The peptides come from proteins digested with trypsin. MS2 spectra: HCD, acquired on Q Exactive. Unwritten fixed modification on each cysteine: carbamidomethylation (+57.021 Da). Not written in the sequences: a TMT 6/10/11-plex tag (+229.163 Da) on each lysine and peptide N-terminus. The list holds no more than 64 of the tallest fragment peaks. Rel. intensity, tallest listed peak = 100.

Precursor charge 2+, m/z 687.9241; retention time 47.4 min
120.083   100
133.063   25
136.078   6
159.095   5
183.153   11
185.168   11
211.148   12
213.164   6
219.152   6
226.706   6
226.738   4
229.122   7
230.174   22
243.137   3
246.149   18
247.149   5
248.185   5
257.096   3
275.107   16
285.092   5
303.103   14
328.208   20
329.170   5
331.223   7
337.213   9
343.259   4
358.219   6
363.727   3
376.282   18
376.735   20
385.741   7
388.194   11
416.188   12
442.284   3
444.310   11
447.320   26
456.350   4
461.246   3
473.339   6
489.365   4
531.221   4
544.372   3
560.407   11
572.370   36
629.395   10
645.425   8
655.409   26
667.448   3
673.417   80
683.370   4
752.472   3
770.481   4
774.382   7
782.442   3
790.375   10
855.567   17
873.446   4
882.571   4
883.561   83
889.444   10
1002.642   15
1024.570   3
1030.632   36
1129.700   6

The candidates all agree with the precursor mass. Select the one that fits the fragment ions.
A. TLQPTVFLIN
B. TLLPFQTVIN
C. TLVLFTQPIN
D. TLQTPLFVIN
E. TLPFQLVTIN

Choose D, TLQTPLFVIN.

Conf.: 99%
Fragment matches:
mz,ion
120.083,F immonium
133.063,y(1)
183.153,internal PL-28
185.168,internal VI-28
211.148,internal PL
213.164,internal VI
219.152,internal FV-28
229.122,y(2)-17
230.174,intact tag
246.149,y(2)
247.149,internal FV
331.223,b(1)
358.219,internal PLF
444.310,b(2)
544.372,a(3)
572.370,b(3)
645.425,a(4)
655.409,b(4)-18
673.417,b(4)
770.481,b(5)
855.567,a(6)
883.561,b(6)
1002.642,a(7)
1030.632,b(7)
1129.700,b(8)